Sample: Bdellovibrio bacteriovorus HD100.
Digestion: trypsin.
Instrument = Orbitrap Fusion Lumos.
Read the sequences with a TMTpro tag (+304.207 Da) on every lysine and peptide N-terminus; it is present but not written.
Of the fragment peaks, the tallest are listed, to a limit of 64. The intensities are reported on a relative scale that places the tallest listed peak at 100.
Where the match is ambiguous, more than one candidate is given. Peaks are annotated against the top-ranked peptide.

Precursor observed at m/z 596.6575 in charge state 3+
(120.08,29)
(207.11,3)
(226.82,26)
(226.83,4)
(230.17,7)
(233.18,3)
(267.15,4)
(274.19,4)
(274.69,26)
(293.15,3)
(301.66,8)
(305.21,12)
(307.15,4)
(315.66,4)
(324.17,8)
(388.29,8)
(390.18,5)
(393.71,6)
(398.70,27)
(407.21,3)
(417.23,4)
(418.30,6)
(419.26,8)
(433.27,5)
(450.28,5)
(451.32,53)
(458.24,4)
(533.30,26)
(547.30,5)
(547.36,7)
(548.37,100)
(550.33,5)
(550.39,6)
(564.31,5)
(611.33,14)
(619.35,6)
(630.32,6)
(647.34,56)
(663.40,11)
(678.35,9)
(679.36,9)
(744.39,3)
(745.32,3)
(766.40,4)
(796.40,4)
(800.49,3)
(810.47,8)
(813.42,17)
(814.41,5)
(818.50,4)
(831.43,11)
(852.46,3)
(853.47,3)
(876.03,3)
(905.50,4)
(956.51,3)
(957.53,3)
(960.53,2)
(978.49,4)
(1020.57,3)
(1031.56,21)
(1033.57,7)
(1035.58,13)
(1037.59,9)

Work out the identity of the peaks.
y1 +K: 451.32
y2 +P: 548.37
y2²⁺: 274.69
y3 +D: 663.40
y4 +F: 810.47
y5 +F: 957.53
b1 +N: 419.26
b2 +N: 533.30
b3 +N: 647.34
b4 +P: 744.39
b5 +S: 831.43
b6 +F: 978.49
b3-NH3: 630.32
b5-H2O: 813.42
b5-NH3: 814.41
a3: 619.35
immonium F: 120.08
intact tag: 305.21

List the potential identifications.
NNNPSFFDPK (very strong, 99%)